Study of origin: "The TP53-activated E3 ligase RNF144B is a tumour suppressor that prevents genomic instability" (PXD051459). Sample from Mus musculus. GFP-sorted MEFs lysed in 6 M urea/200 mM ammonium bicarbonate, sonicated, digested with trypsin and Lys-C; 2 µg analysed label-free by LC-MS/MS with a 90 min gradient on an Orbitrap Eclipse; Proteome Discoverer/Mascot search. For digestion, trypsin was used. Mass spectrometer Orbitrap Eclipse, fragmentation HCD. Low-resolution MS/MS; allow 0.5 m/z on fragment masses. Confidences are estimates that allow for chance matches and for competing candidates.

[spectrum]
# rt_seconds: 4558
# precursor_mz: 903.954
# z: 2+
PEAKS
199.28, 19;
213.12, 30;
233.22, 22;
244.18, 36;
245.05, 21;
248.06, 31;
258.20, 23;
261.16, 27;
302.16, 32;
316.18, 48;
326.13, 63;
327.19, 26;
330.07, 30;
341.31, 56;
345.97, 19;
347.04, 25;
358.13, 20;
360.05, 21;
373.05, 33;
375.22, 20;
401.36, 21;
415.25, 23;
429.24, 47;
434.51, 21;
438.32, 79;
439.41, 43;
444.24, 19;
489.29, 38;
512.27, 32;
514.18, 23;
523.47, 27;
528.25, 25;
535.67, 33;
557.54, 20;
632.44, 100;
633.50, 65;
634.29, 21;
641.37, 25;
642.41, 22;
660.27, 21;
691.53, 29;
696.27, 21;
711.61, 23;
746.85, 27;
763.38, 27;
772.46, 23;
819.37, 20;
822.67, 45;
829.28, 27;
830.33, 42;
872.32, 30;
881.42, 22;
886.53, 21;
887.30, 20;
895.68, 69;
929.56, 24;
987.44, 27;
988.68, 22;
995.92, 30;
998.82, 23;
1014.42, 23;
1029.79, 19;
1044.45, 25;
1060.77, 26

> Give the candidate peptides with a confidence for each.
YPLDPDTELMPPPPPK - 99%

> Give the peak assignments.
233.22 = a2, 244.18 = y2, 261.16 = b2, 341.31 = y3, 438.32 = y4, 489.29 = b4, 632.44 = y6, 763.38 = y7, 822.67 = y15^2, 1044.45 = b9

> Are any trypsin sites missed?
Missed cleavages: none.

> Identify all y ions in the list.
y2, y3, y4, y6, y7 and y15.

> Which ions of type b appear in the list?
b2, b4 and b9.

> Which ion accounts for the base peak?
Ion y6 is the peak at m/z 632.44: the last 6 residues (PPPPPK), charge 1+.